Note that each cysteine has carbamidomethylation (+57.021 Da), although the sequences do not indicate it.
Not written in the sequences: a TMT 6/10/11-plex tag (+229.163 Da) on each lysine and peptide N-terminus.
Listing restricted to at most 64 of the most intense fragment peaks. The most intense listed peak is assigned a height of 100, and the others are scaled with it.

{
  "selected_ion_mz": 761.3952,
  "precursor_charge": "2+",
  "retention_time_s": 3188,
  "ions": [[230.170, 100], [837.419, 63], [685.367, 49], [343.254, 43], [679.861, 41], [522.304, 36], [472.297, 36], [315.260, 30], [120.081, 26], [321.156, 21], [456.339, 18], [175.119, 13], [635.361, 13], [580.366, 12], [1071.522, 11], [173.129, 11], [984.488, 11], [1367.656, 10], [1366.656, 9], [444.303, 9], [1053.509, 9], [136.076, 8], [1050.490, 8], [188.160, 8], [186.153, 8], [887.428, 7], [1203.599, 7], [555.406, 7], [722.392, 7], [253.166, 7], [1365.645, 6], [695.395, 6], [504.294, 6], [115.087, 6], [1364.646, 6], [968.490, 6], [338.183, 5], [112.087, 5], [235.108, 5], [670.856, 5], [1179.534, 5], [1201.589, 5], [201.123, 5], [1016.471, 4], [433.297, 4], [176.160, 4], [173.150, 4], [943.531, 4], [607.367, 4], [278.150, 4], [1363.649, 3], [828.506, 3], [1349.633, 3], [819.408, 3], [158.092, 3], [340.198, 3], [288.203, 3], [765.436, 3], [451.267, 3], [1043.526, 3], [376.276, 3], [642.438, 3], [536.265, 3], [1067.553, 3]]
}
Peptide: LEYSDFSIRY
ID confidence: 99%
Modifications: only the fixed ones | Chemical formula: C68[13C]4H105N14[15N]O21 | Theoretical neutral mass: 1520.7714 Da | Error: +2.9 ppm | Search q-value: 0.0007 | Organism: Mus musculus
Labelled peaks:
230.170,cleaved tag
837.419,b5
685.367,y5
343.254,b1
472.297,b2
315.260,a1
120.081,F immonium
321.156,y2-NH3
635.361,b3
1071.522,b7
173.129,SI-CO internal
984.488,b6
444.303,a2
1053.509,b7-H2O
136.076,Y immonium
1050.490,y8
887.428,y7
722.392,b4
504.294,FSIR internal
338.183,y2
112.087,R-NH3 immonium
235.108,FS internal
670.856,b9^2
1179.534,y9
201.123,SI internal
607.367,a3
819.408,b5-H2O
451.267,y3
1043.526,a7
Further peaks fit a co-eluting peptide: LLVSADDFGK, 2+, precursor 761.95. Ions: y1 376.276, y2 433.297, b2 456.339, b3 555.406, y3 580.366, b4 642.438, y4 695.395, b6 828.506, b7 943.531, y7 968.490, y8 1067.553

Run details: Source organism: Mus musculus. Recorded for this sample: strain: C57BL/6 background; material: tibialis anterior muscle; health: mixed: healthy and Duchenne muscular dystrophy models; time: 16 weeks of age; multiplexed genotypes: wild type, mdx, mdx52 (3 mice each); fraction: IEF fraction 30. The digest was prepared with trypsin. How were the spectra acquired? On Q Exactive, using HCD.